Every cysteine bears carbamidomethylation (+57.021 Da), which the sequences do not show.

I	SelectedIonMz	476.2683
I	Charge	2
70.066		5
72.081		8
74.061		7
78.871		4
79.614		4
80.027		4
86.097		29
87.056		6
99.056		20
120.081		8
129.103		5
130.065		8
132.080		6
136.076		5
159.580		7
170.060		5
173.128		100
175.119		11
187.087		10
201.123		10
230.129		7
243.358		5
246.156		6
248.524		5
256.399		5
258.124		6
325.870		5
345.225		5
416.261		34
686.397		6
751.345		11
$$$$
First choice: SITYAAVAR (confidence 95%)
Modified residues: none; Formula: C42H70N12O13; Mass error: +3.7 ppm; Explained intensity: 60%; Protein's organism: Homo sapiens; Measured neutral mass: 950.522 Da; Specificity: one end was not made by the enzyme; Residues whose order the peaks leave open: S1-I2, T3-A5
Peak identities:
- y1, 175.119
- y2, 246.156
- y3, 345.225
- y4, 416.261
- b2, 201.123
- a2, 173.128
- imm V, 72.081
- imm T, 74.061
- imm L/I, 86.097
- imm Y, 136.076

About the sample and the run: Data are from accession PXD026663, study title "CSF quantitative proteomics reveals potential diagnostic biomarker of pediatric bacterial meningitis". Sample organism: Homo sapiens. The sample: material: cerebrospinal fluid. The digesting enzyme was trypsin. The peptides were measured on Q Exactive. Charge deconvolution was applied to those fragments whose charge was readable.